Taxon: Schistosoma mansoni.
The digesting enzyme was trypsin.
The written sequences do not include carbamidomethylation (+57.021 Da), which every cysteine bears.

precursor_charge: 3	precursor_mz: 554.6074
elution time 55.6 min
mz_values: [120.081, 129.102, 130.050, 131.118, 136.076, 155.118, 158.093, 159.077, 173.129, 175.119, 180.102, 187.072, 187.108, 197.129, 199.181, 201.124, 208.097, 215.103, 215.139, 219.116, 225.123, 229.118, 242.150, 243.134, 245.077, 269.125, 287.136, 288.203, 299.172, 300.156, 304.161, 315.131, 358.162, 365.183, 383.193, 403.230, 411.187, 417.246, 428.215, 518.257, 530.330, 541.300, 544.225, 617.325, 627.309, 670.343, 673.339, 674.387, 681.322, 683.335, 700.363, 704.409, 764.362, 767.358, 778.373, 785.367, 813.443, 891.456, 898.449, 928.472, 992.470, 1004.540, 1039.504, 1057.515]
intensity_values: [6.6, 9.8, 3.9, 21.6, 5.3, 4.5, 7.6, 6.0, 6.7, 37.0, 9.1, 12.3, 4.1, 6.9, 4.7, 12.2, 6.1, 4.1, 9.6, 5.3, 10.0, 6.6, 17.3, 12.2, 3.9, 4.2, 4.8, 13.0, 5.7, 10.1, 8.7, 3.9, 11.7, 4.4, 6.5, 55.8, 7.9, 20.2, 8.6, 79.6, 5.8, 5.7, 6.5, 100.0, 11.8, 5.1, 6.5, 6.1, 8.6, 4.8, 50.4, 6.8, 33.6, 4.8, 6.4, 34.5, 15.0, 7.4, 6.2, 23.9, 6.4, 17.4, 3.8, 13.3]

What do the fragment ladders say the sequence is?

Since the precursor at m/z 554.6074 has charge 3+, its neutral mass is 1660.800 Da.

Series: y; read from: C-terminus; start: water plus a proton (19.018):
y1 175.119: +156.101 = R
y2 304.161: +129.042 = E
y3 403.230: +99.069 = V
y4 518.257: +115.027 = D
y5 617.325: +99.068 = V
y6 764.362: +147.037 = M(+15.99)
y8 992.470: +228.108 = a gap consistent with D + L/I, or E + V, or M + P
From the last y ion up to MH+: 669.34 = residues not identified by this step

The b series goes from the N-terminus, and its starting value is a proton (1.007):
b2 242.150: +241.143 = a gap consistent with L/I + Q
b3 299.172: +57.022 = G
b4 428.215: +129.043 = E
b5 541.300: +113.085 = L/I
b6 670.343: +129.043 = E
b7 785.367: +115.024 = D
b8 898.449: +113.082 = L/I

From these steps alone: [241.143 Da]GELEDLM(ox)VDVER. Leu and Ile weigh the same, so both are written L.

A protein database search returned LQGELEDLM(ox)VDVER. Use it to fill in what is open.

241.143 = LQ (calculated 241.143)
Its calculated mass is 1660.798 Da, and the precursor gives 1660.800.

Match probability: 0.99
Fragment matches:
m/z 175.119: y1 +R
m/z 304.161: y2 +E
m/z 403.230: y3 +V
m/z 518.257: y4 +D
m/z 617.325: y5 +V
m/z 764.362: y6 +M(ox)
m/z 992.470: y8 +DL
m/z 242.150: b2 +LQ
m/z 299.172: b3 +G
m/z 428.215: b4 +E
m/z 541.300: b5 +L
m/z 670.343: b6 +E
m/z 785.367: b7 +D
m/z 898.449: b8 +L
m/z 158.093: y1-NH3
m/z 287.136: y2-NH3
m/z 700.363: y6-CH4SO
m/z 813.443: y7-CH4SO
m/z 928.472: y8-CH4SO
m/z 1057.515: y9-CH4SO
m/z 225.123: b2-NH3
m/z 411.187: b4-NH3
m/z 767.358: b7-H2O
m/z 159.077: int. GE-CO
m/z 187.072: int. GE
m/z 187.108: int. VD-CO
m/z 201.124: int. DL-CO
m/z 215.103: int. VD
m/z 215.139: int. EL-CO
m/z 229.118: int. DL
m/z 243.134: int. EL
m/z 245.077: int. ED
m/z 300.156: int. GEL
m/z 315.131: int. QGE
m/z 358.162: int. LED
Likely interfering peptide: LLSHDDPLIHVPTTGSIELR, 4+, precursor 554.05. Ions: y2 288.203, y3 417.246, y4 530.330, y6 674.387, b6 681.322, b7 778.373, b8 891.456, b9 1004.540